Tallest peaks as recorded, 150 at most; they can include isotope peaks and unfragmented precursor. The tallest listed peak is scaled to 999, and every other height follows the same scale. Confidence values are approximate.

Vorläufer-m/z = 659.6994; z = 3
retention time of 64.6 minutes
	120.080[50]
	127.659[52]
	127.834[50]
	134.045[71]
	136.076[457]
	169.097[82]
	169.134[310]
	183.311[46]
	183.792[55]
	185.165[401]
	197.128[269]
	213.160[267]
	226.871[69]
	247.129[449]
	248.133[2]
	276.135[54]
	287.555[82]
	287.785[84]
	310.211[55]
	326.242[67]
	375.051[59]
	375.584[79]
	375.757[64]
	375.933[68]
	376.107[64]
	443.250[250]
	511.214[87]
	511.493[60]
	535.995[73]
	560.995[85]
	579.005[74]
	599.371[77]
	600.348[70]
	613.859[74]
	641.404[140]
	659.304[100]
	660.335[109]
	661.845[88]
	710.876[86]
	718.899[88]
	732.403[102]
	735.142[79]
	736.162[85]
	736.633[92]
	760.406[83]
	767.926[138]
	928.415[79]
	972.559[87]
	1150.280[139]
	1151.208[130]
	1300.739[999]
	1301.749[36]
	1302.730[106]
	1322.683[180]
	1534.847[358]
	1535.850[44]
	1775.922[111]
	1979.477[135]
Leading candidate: VIILNHPGQISAGYAPVLD
Match probability: 90%
Modified residues: none
Elemental formula: C91H145N23O26
Theoretical neutral mass: 1976.0731 Da
Explained intensity: 57%
Annotated peaks: {"1300.74": "b13", "136.08": "immonium Y", "247.13": "y2", "185.17": "a2", "1534.85": "b15", "169.13": "internal PV-CO", "197.13": "internal PV", "213.16": "b2", "443.25": "y4", "767.93": "b15^2", "732.40": "b14^2", "972.56": "b9", "169.10": "internal AP", "134.05": "y1", "326.24": "b3", "310.21": "internal PVL", "1535.85": "b15 13C", "1301.75": "b13 13C", "248.13": "y2 13C"}

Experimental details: This one is from Homo sapiens. Protease: none.